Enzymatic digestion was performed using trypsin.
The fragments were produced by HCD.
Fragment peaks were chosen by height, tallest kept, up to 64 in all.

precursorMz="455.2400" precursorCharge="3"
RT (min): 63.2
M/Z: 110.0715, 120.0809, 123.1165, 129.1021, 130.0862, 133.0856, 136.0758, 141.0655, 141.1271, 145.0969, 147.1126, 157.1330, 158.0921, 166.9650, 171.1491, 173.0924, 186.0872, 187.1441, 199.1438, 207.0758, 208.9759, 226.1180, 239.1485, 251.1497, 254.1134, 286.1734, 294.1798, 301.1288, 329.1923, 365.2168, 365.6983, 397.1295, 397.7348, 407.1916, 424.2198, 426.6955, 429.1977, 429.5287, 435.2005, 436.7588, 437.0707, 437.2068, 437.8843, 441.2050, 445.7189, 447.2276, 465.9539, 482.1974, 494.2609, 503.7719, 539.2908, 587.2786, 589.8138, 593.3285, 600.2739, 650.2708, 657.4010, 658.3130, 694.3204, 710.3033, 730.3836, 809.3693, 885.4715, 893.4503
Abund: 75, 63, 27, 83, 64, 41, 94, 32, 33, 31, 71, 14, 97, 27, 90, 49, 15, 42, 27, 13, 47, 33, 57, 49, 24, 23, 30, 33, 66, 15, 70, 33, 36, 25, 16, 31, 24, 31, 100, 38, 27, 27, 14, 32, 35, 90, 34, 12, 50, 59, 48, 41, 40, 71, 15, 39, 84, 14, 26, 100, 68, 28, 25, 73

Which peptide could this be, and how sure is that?
  NATALYHVEAFK 99%

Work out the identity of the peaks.
m/z 158.0921: a2+
m/z 136.0758: imm Y
m/z 447.2276: y7++
m/z 129.1021: y1-H2O+
m/z 110.0715: imm H
m/z 893.4503: y7+
m/z 147.1126: y1+
m/z 593.3285: y5+
m/z 365.6983: y6++
m/z 730.3836: y6+
m/z 130.0862: y1-NH3+
m/z 120.0809: imm F
m/z 503.7719: y8++
m/z 494.2609: y4+
m/z 539.2908: y9++
m/z 589.8138: y10++
m/z 294.1798: y2+
m/z 286.1734: int(TAL)
m/z 186.0872: b2+
m/z 365.2168: y3+

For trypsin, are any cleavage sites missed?
None.